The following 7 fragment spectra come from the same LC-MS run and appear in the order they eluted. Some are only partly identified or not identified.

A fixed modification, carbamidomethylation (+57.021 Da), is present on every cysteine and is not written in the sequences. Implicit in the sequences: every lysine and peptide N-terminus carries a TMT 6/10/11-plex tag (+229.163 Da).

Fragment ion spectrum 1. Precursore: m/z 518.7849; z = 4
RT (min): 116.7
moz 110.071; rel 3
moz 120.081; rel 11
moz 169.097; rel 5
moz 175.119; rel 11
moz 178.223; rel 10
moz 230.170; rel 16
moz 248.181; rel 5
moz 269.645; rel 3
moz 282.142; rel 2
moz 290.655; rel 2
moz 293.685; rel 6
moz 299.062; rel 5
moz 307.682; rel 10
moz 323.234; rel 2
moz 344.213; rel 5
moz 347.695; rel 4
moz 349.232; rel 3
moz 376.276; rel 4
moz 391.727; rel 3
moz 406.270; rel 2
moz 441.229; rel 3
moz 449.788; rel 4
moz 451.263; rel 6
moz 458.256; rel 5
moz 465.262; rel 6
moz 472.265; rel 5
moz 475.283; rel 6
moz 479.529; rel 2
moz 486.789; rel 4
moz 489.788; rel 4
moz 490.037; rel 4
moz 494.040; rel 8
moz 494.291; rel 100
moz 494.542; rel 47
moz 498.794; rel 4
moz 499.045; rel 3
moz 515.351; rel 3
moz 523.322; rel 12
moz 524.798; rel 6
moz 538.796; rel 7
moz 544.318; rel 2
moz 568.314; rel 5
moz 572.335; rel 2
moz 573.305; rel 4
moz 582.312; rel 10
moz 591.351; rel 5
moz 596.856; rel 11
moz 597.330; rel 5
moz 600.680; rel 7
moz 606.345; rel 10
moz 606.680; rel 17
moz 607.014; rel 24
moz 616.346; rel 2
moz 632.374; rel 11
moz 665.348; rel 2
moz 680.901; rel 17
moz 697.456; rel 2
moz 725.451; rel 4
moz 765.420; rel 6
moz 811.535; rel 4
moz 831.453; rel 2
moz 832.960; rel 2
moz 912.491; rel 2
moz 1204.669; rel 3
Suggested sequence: NNRPAFFSPS(+79.97)LKR
Reliability: high
Other candidates: NNRPAFFS(+79.97)PSLKR, very low
Molecular formula: C85[13C]8H149N24[15N]2O25P; Monoisotopic mass: 2071.1134 Da; Matched intensity: 65%; Backbone bonds with an ion: 9 of 12
What each peak is, assuming the first: {"120.081": "immonium F", "169.097": "int PA", "175.119": "y1", "230.170": "intact tag", "307.682": "b3++", "323.234": "y3++", "344.213": "b1", "347.695": "b4-NH3++", "391.727": "b5++", "406.270": "y5-H3PO4++", "441.229": "b2-NH3", "449.788": "y6-H3PO4++", "458.256": "b2", "465.262": "b6++", "472.265": "int RPAF", "494.291": "precursor-H3PO4++++", "494.542": "precursor-H3PO4++++ isotope", "515.351": "y2-NH3", "523.322": "y7-H3PO4++", "538.796": "b7++", "573.305": "b8-H2O++", "582.312": "b8++", "596.856": "y8-H3PO4++", "597.330": "b3-NH3", "632.374": "y9-H3PO4++", "665.348": "b10-H3PO4++", "680.901": "y10-H3PO4++", "765.420": "b5-NH3", "811.535": "y5-H3PO4", "912.491": "b6-NH3"}

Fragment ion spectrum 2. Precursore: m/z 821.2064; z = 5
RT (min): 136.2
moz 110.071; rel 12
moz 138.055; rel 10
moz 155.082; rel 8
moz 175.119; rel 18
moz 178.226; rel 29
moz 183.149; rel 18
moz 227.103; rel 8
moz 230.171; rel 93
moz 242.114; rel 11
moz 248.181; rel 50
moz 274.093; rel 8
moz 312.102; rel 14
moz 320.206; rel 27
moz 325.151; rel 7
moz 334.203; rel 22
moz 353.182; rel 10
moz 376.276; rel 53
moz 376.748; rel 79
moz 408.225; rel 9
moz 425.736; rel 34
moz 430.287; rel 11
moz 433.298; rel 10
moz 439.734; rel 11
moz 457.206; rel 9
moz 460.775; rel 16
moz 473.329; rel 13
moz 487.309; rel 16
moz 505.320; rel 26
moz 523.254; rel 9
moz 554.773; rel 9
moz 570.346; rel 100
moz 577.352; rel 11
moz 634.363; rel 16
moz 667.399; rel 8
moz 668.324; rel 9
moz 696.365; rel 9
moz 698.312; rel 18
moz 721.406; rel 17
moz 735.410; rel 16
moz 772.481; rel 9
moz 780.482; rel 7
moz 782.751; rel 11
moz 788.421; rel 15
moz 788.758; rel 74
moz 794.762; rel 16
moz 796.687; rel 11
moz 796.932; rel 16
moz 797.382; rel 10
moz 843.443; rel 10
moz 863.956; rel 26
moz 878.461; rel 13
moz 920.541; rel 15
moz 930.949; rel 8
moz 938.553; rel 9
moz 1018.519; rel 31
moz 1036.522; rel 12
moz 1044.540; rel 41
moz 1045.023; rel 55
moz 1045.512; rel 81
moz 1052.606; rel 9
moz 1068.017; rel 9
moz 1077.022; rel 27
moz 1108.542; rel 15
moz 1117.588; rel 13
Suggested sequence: TVGT(+79.97)PIASVPGSTNTGTVPGSEKDSDPM(+15.99)ETEEK
Reliability: high
Other candidates: none close
Molecular formula: C161[13C]12H285N39[15N]3O67PS; Monoisotopic mass: 4100.9957 Da; Matched intensity: 44%; Backbone bonds with an ion: 11 of 32; Protein's organism: Mus musculus
What each peak is: {"230.171": "intact tag", "242.114": "int PGS", "376.276": "y1", "430.287": "b2", "457.206": "int PGSTN", "487.309": "b3", "505.320": "y2", "554.773": "y7++", "570.346": "b4-H3PO4", "634.363": "y3", "667.399": "b5-H3PO4", "668.324": "b4", "735.410": "y4", "780.482": "b6-H3PO4", "843.443": "int PGSEKD", "878.461": "b6", "938.553": "b8-H3PO4", "1018.519": "b8-H2O", "1036.522": "b8", "1044.540": "y7-CH4SO", "1045.023": "y15-CH4SO++", "1068.017": "y15-H2O++", "1077.022": "y15++", "1108.542": "y7", "1117.588": "b9-H2O"}

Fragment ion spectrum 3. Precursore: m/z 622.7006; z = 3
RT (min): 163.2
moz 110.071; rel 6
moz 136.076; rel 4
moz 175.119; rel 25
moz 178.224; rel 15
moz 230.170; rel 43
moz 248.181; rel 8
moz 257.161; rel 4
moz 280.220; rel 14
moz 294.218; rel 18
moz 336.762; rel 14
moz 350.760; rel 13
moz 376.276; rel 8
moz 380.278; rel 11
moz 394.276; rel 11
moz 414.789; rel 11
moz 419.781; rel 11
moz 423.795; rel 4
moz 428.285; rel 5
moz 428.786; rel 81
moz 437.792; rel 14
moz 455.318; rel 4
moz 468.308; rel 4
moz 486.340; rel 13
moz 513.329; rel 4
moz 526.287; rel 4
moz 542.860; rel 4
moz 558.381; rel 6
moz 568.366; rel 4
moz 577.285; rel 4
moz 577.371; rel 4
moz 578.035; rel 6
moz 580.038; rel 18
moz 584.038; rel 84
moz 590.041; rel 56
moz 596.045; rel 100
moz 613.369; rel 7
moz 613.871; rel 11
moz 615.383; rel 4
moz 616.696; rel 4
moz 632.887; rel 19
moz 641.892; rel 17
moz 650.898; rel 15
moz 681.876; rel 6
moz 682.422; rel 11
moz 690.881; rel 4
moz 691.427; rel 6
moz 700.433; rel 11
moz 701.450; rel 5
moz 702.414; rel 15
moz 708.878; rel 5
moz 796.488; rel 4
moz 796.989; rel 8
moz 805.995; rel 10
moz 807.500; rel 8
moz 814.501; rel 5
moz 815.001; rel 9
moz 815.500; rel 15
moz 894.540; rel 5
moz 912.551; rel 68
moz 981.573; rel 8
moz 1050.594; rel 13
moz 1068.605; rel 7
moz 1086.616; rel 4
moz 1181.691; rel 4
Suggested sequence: KLSS(+79.97)PLSEVIVR
Reliability: very high
Other candidates: none close
Molecular formula: C75[13C]8H147N18[15N]2O25P; Monoisotopic mass: 1865.0793 Da; Matched intensity: 46%; Backbone bonds with an ion: 9 of 11; Protein's organism: Mus musculus
What each peak is: {"175.119": "y1", "230.170": "intact tag", "257.161": "y2-NH3", "294.218": "b1++", "350.760": "b2++", "394.276": "b3++", "428.786": "b4-H3PO4++", "486.340": "y4", "526.287": "int PLSEV", "577.371": "b7-H3PO4++", "590.041": "precursor-H3PO4+++", "615.383": "y5", "616.696": "precursor-H2O+++", "641.892": "b8-H3PO4++", "681.876": "b8-H2O++", "690.881": "b8++", "691.427": "b9-H3PO4++", "702.414": "y6", "815.500": "y7", "894.540": "y8-H2O", "912.551": "y8", "981.573": "y9-H3PO4", "1068.605": "y10-H3PO4", "1181.691": "y11-H3PO4"}

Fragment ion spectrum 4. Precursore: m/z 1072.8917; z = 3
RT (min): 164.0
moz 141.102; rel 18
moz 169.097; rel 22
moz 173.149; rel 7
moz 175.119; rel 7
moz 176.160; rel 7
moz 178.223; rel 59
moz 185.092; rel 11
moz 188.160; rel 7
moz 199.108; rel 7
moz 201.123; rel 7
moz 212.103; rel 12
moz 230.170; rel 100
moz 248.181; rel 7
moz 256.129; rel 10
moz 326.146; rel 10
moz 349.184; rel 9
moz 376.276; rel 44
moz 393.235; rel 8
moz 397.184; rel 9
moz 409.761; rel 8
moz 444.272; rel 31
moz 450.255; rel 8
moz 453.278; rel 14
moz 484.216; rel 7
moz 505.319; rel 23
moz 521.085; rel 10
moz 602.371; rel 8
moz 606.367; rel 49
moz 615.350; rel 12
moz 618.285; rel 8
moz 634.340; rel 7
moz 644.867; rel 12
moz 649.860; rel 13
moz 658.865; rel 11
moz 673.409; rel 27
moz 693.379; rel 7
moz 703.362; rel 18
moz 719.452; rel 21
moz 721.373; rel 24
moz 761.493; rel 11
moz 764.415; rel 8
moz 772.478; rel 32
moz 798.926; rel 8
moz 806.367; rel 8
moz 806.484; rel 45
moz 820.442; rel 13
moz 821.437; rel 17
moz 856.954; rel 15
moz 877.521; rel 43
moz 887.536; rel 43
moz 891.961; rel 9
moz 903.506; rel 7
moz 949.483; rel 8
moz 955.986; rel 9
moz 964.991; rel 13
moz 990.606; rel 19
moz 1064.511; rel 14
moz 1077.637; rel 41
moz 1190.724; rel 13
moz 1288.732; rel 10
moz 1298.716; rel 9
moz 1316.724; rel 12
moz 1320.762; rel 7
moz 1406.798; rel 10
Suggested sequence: SSKGS(+79.97)PTGSSPNNASELSLASLTEK
Reliability: moderate
Other candidates: SSKGSPTGS(+79.97)SPNNASELSLASLTEK, very low; SSKGSPT(+79.97)GSSPNNASELSLASLTEK, very low
Protein's organism: Mus musculus
What each peak is, assuming the first: {"185.092": "int SP", "199.108": "int PT", "201.123": "int LS", "212.103": "int PN", "230.170": "intact tag", "256.129": "int PTG", "326.146": "int PNN", "376.276": "y1", "397.184": "int PNNA", "409.761": "b4++", "444.272": "b5-H3PO4++", "484.216": "int PNNAS", "505.319": "y2", "606.367": "y3", "615.350": "b9-H3PO4++", "658.865": "b10-H3PO4++", "719.452": "y4", "761.493": "b3", "764.415": "b12-H3PO4++", "806.484": "y5", "821.437": "b13-H3PO4++", "856.954": "b14-H3PO4++", "877.521": "y6", "887.536": "b5-H3PO4", "964.991": "b16-H3PO4++", "990.606": "y7", "1077.637": "y8", "1190.724": "y9", "1316.724": "b10-H3PO4", "1406.798": "y11"}

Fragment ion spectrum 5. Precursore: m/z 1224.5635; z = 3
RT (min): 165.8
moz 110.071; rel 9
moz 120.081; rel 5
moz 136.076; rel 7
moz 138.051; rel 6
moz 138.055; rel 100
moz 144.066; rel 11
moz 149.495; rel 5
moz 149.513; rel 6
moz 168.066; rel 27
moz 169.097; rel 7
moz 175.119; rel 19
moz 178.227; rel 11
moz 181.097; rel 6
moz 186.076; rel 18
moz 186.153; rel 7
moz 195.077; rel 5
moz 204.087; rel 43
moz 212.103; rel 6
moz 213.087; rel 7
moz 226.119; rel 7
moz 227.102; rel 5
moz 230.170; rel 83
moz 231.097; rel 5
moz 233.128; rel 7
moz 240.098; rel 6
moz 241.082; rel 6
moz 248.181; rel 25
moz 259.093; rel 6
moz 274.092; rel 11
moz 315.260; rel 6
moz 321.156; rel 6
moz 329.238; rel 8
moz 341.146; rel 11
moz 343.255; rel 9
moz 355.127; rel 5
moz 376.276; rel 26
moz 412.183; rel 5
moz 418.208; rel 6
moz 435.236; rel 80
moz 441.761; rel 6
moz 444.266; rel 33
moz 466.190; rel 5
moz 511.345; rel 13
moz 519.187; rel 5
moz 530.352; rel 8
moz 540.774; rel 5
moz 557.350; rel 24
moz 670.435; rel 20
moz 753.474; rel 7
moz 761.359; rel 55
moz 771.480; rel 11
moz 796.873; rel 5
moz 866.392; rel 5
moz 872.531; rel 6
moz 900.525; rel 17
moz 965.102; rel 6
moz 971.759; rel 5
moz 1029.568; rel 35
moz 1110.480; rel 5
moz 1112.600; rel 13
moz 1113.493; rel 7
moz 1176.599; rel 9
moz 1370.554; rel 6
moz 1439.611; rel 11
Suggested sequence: VDIITEEM(+15.99)PENALPS(+79.97)DEDDKDPNDPYR
Reliability: high
Other candidates: none close
Molecular formula: C147[13C]8H242N35[15N]2O61PS; Monoisotopic mass: 3670.6639 Da; Matched intensity: 48%; Backbone bonds with an ion: 12 of 26; Protein's organism: Mus musculus
What each peak is: {"136.076": "immonium Y", "175.119": "y1", "230.170": "intact tag", "321.156": "y2-NH3", "329.238": "b1", "341.146": "int PEN", "412.183": "int PENA", "418.208": "y3-NH3", "435.236": "y3", "444.266": "b2", "557.350": "b3", "670.435": "b4", "753.474": "b5-H2O", "761.359": "y6", "771.480": "b5", "796.873": "y11++", "872.531": "a6", "900.525": "b6", "1029.568": "b7", "1112.600": "b8-CH4SO", "1176.599": "b8"}

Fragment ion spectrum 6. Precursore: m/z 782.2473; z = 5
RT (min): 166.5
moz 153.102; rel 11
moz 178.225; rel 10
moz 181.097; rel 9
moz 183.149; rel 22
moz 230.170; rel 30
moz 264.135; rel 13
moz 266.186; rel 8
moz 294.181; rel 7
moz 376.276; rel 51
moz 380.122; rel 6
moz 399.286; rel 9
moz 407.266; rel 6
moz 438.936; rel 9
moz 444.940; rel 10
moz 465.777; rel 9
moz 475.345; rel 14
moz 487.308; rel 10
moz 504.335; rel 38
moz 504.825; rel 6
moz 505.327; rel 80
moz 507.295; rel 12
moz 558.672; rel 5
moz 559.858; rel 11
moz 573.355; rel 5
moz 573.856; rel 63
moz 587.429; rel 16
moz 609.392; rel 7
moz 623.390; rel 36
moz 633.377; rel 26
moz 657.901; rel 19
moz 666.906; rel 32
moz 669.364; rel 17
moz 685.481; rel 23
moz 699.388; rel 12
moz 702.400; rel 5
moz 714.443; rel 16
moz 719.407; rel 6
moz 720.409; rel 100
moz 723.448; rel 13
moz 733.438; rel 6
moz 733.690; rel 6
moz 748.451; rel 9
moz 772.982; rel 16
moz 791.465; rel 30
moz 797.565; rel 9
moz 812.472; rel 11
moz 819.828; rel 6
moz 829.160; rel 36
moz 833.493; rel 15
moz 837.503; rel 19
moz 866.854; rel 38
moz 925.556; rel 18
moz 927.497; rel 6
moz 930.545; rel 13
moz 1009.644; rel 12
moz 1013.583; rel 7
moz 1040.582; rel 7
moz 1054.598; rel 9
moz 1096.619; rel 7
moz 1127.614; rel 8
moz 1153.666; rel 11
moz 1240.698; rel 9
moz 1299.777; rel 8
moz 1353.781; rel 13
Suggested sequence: KPLPDHVSIVEPKDEILPTT(+79.97)PISEQK
Reliability: very high
Other candidates: none close
Molecular formula: C163[13C]16H297N36[15N]4O53P; Monoisotopic mass: 3906.1930 Da; Matched intensity: 76%; Backbone bonds with an ion: 19 of 25; Protein's organism: Mus musculus
What each peak is: {"230.170": "intact tag", "376.276": "y1", "380.122": "int PTT(+79.97)", "399.286": "b3++", "444.940": "b8+++", "465.777": "y6++", "487.308": "y2-NH3", "504.335": "y2", "505.327": "b5++", "507.295": "y7-H3PO4++", "558.672": "b11+++", "573.856": "b6++", "587.429": "b1", "623.390": "b7++", "633.377": "y3", "657.901": "b8-H2O++", "666.906": "b8++", "699.388": "int EPKD", "702.400": "y4-H2O", "714.443": "b9-H2O++", "720.409": "y4", "723.448": "b9++", "748.451": "b14+++", "772.982": "b10++", "791.465": "b15+++", "797.565": "b3", "812.472": "int PKDEI", "829.160": "b16+++", "833.493": "y5", "837.503": "b11++", "866.854": "b17+++", "925.556": "int PKDEIL", "930.545": "y6", "1009.644": "b5", "1013.583": "y7-H3PO4", "1299.777": "b17++"}

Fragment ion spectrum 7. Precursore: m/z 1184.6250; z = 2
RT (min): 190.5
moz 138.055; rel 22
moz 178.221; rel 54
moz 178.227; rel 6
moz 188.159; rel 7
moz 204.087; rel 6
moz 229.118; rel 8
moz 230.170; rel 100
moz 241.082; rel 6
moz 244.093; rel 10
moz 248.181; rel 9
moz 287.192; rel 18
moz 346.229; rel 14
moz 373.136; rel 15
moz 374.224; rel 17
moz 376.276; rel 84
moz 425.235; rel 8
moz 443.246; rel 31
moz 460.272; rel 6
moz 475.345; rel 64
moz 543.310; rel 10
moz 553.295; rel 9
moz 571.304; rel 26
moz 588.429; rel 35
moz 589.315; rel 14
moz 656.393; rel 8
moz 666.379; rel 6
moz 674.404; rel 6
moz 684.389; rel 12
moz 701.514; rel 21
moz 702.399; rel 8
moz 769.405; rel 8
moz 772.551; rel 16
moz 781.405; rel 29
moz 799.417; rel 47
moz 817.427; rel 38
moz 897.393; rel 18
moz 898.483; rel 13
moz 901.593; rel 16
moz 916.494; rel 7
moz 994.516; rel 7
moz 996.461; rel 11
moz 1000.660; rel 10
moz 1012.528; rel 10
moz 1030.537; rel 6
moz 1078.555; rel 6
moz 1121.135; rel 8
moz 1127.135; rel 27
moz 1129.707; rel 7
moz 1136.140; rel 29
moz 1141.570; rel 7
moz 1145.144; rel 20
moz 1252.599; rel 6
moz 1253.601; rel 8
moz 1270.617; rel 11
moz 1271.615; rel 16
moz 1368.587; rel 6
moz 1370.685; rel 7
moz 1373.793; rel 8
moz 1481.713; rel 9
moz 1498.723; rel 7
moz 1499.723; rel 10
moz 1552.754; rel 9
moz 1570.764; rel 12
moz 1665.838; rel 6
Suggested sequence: GSS(+79.97)QLDVNEEVEALIVK
Reliability: very high
Other candidates: none close
Molecular formula: C94[13C]8H173N22[15N]2O37P; Monoisotopic mass: 2367.2340 Da; Matched intensity: 60%; Backbone bonds with an ion: 12 of 16; Protein's organism: Mus musculus
What each peak is: {"229.118": "int LD", "230.170": "intact tag", "244.093": "int NE", "287.192": "b1", "346.229": "a2", "373.136": "int NEE", "374.224": "b2", "376.276": "y1", "443.246": "b3-H3PO4", "475.345": "y2", "571.304": "b4-H3PO4", "588.429": "y3", "684.389": "b5-H3PO4", "701.514": "y4", "772.551": "y5", "799.417": "b6-H3PO4", "897.393": "b6", "898.483": "b7-H3PO4", "901.593": "y6", "996.461": "b7", "1000.660": "y7", "1012.528": "b8-H3PO4", "1129.707": "y8", "1141.570": "b9-H3PO4", "1270.617": "b10-H3PO4", "1271.615": "b10-H3PO4 isotope", "1368.587": "b10", "1498.723": "b12-H3PO4", "1499.723": "b12-H3PO4 isotope"}

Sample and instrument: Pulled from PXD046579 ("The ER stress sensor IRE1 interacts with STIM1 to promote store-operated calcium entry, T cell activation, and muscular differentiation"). The material is from Mus musculus. Conditions of this sample: strain: mouse embryonic fibroblasts; material: cells; medium: 25 mM glucose medium; extract: Fe-NTA phosphopeptide enrichment; mixed genotypes: IRE1 knockout and IRE1 knockout with IRE1-HA re-expression. The peptides come from proteins digested with trypsin. Data were collected with HCD fragmentation on Orbitrap Fusion Lumos.